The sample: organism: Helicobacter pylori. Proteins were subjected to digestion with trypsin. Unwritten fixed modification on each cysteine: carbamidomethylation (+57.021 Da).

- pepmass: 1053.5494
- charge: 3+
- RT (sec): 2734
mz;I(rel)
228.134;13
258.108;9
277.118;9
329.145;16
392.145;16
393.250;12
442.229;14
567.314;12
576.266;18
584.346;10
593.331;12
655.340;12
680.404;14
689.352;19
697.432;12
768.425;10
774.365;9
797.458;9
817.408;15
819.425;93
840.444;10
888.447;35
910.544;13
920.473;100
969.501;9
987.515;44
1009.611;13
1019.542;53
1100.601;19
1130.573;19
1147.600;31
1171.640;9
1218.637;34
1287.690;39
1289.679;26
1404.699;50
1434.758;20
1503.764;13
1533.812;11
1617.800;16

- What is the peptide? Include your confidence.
  ALFEDIQAVIAEQLNVDAAQVTPEAEFVK (0.99)

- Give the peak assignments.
  internal-LN	228.134
internal-EQ	258.108
internal-FE	277.118
internal-AEQ	329.145
internal-FED	392.145
y3	393.250
internal-IAEQ	442.229
b5	576.266
y5	593.331
b6	689.352
b7	817.408
y7	819.425
b8	888.447
y8	920.473
b9-H2O	969.501
b9	987.515
y9	1019.542
b10	1100.601
y10-NH3	1130.573
y10	1147.600
b11	1171.640
y11	1218.637
y12	1289.679
y13	1404.699
y14	1503.764
y15	1617.800

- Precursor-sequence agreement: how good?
  Theoretical m/z 1053.5467; mass error +2.6 ppm.